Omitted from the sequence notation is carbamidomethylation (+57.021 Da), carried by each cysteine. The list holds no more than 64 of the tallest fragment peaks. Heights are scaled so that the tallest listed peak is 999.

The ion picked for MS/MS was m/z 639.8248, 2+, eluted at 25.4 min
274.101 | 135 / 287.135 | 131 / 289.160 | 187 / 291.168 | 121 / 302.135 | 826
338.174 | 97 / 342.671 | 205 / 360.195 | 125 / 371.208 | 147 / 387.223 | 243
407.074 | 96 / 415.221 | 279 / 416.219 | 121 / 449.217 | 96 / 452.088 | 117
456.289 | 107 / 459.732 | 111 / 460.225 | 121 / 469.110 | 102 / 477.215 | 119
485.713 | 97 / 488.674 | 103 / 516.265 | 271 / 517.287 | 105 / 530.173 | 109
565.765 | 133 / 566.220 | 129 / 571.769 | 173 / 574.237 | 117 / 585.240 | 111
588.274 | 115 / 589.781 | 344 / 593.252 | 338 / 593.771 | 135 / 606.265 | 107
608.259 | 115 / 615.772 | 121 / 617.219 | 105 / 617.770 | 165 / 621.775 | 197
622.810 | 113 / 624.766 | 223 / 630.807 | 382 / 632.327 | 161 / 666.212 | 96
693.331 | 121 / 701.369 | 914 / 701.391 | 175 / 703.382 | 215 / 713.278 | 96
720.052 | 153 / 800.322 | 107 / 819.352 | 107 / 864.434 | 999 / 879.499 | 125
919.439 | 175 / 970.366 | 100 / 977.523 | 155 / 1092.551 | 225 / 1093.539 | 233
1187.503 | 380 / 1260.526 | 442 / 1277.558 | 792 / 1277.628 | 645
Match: SVDLYGQQVGGR
Estimated probability: 85%
Molecular formula: C54H87N17O19; Error: -1.1 ppm; Matched intensity: 30%; Bonds covered: 5 of 11; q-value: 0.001; Cleavage: one end was not made by the enzyme
Annotation: y8 = 864.434 | y7 = 701.369 | b3 = 302.135 | b4 = 415.221 | a4 = 387.223 | y10 = 1092.551 | y7-NH3 2+ = 342.671 | y3 = 289.160 | y9 = 977.523 | y4-NH3 = 371.208

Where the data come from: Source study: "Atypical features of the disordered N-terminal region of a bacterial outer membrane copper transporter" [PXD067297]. Material from Caulobacter vibrioides NA1000 was analysed. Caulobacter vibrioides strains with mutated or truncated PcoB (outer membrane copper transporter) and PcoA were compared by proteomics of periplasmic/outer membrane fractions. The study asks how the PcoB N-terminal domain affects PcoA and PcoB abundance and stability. Protease used: trypsin. Instrument = timsTOF Pro.